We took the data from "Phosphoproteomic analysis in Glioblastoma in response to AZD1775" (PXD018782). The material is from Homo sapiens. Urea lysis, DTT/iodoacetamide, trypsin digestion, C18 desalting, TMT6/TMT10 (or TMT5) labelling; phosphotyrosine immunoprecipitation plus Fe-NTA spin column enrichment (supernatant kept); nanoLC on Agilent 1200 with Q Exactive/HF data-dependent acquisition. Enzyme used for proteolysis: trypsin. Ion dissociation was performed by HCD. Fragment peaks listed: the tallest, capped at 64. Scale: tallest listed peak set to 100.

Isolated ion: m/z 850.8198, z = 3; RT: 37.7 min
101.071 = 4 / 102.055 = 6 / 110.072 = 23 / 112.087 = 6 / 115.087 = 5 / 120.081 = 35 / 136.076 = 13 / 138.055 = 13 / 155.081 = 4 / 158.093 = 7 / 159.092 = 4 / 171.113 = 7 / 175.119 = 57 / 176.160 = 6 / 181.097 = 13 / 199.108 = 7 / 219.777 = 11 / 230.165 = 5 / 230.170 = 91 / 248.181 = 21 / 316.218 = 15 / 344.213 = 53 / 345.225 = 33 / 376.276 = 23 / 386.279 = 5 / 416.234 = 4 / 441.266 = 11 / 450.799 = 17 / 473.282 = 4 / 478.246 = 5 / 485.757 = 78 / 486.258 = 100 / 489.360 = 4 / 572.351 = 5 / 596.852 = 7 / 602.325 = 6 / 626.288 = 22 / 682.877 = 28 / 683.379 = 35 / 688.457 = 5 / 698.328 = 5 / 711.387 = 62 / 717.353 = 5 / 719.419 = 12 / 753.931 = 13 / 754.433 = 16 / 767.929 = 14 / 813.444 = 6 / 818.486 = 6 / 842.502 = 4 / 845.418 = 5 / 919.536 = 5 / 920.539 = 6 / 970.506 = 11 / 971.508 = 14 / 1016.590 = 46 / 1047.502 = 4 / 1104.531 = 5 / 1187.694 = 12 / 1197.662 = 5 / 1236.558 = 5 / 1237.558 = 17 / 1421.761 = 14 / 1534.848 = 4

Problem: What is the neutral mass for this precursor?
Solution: Neutral mass: 2549.438 Da; formula: (m/z − 1.00728) × 3.

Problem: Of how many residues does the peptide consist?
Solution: It has 20 residues.

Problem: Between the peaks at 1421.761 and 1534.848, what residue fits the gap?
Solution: gap=113.087; residue=leucine or isoleucine (L/I); residue mass=113.084

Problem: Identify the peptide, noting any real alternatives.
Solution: (+229.16)-IK(+229.16)AEYEGDGIPTVFVAVAGR
Probability correct: 99%

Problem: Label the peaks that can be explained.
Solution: 102.06 Imm-E, 112.09 Imm-R-NH3, 120.08 Imm-F, 136.08 Imm-Y, 158.09 y1-NH3, 175.12 y1, 230.17 whole tag, 386.28 b3(2+), 450.80 b4(2+), 473.28 y5, 572.35 y6, 596.85 b6(2+), 682.88 b8(2+), 683.38 b8(2+) isotope, 711.39 b9(2+), 719.42 y7, 767.93 b10(2+), 818.49 y8, 919.54 y9, 1016.59 y10, 1421.76 b9, 1534.85 b10
Probable co-eluting peptide: (+229.16)-NPPGFAFVEFEDPRDAADAVR/3 at m/z 850.43, with 345.23 y3, 441.27 b2, 602.33 y6, 717.35 y7, 813.44 b6, 970.51 y9